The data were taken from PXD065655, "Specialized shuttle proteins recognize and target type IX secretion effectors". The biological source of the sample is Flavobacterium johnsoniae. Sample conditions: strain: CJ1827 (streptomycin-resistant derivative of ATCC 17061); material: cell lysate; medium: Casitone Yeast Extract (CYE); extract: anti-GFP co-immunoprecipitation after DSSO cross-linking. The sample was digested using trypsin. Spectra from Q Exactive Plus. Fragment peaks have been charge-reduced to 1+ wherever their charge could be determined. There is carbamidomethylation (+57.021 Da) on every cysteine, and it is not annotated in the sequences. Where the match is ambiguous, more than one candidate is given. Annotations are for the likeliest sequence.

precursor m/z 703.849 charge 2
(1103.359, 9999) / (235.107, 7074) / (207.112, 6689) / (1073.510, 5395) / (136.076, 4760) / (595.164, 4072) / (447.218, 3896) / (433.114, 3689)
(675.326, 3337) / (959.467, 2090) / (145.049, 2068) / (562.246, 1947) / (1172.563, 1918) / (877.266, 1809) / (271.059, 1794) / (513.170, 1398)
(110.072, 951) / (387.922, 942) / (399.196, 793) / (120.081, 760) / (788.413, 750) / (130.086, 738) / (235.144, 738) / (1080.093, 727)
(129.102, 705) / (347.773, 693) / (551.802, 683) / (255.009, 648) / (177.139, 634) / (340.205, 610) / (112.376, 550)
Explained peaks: [(447.218, "y4"), (562.246, "y5 +D"), (675.326, "y6 +I"), (788.413, "y7 +I"), (959.467, "y9 +GN"), (1073.510, "y10 +N"), (235.107, "b2 +AY"), (129.102, "y1-H2O"), (130.086, "y1-NH3"), (207.112, "a2"), (399.196, "internal-NGNI"), (136.076, "immonium Y")]
Rank 1: AYVNGNIIDGNEK (prob. 0.99)
Modified residues: none
Elemental formula: C60H95N17O22
Monoisotopic mass: 1405.6838 Da
Explained intensity: 52%
Neutral mass: 1405.683 Da
Residues the ladder does not order: A1-Y2, G5-N6, G10-K13